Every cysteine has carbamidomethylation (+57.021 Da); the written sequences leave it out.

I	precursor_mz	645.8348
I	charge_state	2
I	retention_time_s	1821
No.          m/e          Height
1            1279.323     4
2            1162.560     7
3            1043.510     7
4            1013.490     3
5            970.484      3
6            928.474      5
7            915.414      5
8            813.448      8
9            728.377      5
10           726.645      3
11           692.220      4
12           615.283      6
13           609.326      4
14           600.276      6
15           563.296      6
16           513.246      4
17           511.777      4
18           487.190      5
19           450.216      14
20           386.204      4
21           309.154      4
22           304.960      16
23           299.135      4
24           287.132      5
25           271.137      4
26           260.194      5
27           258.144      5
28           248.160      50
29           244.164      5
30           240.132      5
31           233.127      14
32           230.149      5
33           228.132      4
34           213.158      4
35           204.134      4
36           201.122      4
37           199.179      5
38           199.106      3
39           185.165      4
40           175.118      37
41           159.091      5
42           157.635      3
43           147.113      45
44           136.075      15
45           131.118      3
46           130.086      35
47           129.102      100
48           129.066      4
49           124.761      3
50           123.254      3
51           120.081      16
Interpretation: KSFDHLISDTK 99%
PTMs: none | Formula: C57H91N15O19 | Monoisotopic mass: 1289.6616 Da | Share of listed intensity explained: 62% | Backbone bonds with an ion: 8 of 10 | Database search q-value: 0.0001 | Source protein: Neurofibromin (Nf1, Q04690) | Residues: 2544-2554 | Species: Mus musculus | Residues the ladder does not order: S2-D4
Annotated peaks: 147.113 y1, 248.160 y2, 450.216 y4, 563.296 y5, 813.448 y7, 1162.560 y10, 615.283 b5, 728.377 b6, 928.474 b8, 1043.510 b9, 129.102 y1-H2O, 130.086 y1-NH3, 230.149 y2-H2O, 199.106 b2-NH3, 299.135 b5-H2O++, 513.246 b9-H2O++, 201.122 int IS, 487.190 int SFDH, 120.081 imm(F)

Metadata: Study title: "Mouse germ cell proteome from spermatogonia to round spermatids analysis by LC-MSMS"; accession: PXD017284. The specimen is from Mus musculus. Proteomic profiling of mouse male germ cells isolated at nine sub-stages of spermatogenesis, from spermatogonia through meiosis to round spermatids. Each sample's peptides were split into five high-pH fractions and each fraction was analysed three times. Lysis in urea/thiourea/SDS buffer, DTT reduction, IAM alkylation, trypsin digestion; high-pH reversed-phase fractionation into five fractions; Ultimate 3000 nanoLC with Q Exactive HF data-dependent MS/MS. Recorded for this sample: material: male germ cells; fraction: fraction 2. Enzyme used for proteolysis: trypsin. For these measurements the instrument was Q Exactive HF and fragmentation was done by HCD.